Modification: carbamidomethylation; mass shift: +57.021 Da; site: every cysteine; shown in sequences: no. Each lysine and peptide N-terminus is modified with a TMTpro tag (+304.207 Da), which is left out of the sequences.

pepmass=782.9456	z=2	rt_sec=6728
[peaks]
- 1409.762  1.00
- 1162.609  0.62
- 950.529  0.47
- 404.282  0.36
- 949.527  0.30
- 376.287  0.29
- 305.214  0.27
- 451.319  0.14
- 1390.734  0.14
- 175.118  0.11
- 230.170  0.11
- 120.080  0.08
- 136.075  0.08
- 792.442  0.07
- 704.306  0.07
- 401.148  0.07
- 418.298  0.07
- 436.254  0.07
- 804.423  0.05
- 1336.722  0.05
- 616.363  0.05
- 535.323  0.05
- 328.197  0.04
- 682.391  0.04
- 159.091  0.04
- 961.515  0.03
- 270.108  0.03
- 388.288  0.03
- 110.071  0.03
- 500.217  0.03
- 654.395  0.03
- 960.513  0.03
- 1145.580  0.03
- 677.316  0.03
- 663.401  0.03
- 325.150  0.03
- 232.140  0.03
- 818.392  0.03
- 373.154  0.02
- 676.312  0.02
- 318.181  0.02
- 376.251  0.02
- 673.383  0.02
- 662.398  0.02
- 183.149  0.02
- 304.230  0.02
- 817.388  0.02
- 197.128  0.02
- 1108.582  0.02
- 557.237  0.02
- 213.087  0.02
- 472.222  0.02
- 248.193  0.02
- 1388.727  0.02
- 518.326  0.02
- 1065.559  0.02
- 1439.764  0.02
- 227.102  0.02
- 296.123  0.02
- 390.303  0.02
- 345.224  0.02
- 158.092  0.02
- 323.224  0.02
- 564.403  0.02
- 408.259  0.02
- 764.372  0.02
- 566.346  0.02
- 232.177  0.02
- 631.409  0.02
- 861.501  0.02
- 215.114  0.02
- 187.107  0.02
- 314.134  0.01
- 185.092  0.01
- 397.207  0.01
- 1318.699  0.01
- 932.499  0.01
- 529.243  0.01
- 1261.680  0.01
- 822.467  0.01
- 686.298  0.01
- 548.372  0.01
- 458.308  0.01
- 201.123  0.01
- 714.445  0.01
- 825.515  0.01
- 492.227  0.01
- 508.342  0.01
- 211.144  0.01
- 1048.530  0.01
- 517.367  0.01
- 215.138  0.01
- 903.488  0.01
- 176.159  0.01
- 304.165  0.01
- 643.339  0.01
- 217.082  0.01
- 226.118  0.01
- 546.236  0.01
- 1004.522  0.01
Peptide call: VPDGMVGFIIGR 0.99
Modifications: only the fixed ones
Calculated mass: 1563.8768 Da
Precursor error: -0.1 ppm
Source protein: Far upstream element-binding protein 1 (Fubp1, Q91WJ8)
Residues whose order the peaks leave open: P2-D3
Fragment assignments: [(404.282, "b1"), (949.527, "y9"), (376.287, "a1"), (305.214, "tag ion"), (175.118, "y1"), (120.080, "imm. F"), (401.148, "internal-PDGM"), (804.423, "b5"), (616.363, "b3"), (328.197, "y3-NH3"), (961.515, "b7 M+1"), (270.108, "internal-PDG"), (500.217, "internal-PDGMV"), (960.513, "b7"), (232.140, "y2"), (318.181, "internal-GFI"), (673.383, "b4"), (662.398, "y6"), (557.237, "internal-PDGMVG"), (345.224, "y3"), (158.092, "y1-NH3"), (215.114, "y2-NH3"), (932.499, "y9-NH3"), (458.308, "y4"), (903.488, "b6"), (304.165, "internal-VGF")]

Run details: The sample originates from Mus musculus. Conditions of this sample: material: chondrocytes; extract: total protein (unenriched); fraction: 04. Protein digestion was performed with trypsin. The spectra were recorded on Orbitrap Fusion Lumos.